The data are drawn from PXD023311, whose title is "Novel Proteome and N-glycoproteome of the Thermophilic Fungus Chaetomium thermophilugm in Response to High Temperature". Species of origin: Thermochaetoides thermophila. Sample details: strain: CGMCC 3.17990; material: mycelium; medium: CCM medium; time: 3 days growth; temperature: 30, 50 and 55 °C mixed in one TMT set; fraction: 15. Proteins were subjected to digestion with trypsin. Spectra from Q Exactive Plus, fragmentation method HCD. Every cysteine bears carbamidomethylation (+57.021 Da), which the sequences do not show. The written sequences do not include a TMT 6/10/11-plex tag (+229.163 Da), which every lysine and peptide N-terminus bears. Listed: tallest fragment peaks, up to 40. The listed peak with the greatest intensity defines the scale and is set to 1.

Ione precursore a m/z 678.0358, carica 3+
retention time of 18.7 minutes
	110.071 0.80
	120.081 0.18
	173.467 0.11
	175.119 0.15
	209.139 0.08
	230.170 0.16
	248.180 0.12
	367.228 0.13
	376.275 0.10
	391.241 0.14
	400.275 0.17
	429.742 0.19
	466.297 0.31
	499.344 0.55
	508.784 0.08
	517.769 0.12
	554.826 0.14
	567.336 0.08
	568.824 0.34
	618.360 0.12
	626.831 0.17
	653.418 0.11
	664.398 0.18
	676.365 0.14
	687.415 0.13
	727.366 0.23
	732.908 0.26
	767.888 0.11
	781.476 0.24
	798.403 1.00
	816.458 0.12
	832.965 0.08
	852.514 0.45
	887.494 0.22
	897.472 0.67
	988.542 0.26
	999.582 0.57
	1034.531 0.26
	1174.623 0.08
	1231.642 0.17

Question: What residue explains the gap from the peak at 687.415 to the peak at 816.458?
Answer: Gap 129.043: glutamate (E), residue mass 129.043.

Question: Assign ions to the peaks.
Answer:
| m/z | ion |
|---|---|
| 175.12 | y1 |
| 687.42 | y7 |
| 816.46 | y8 |
| 887.49 | y9 |
| 988.54 | y10 |
| 1174.62 | y11 |
| 1231.64 | y12 |
| 367.23 | b1 |
| 466.30 | b2 |
| 664.40 | b4 |
| 429.74 | b6 2+ |
| 110.07 | imm(H) |
| 230.17 | cleaved tag |

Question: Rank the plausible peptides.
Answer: HVPTHGWTAESLALGAR
Reliability: 0.99
Alternative assignments: n/a

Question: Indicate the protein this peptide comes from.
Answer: Ubiquinone biosynthesis protein (CTHT_0048540, G0SB15, Chaetomium thermophilum), residues 99 to 115.

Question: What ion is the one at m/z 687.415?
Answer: Ion: y7. m/z: 687.415. Corresponds to the last 7 residues (SLALGAR), charge 1+.

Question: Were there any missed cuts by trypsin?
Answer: None were missed.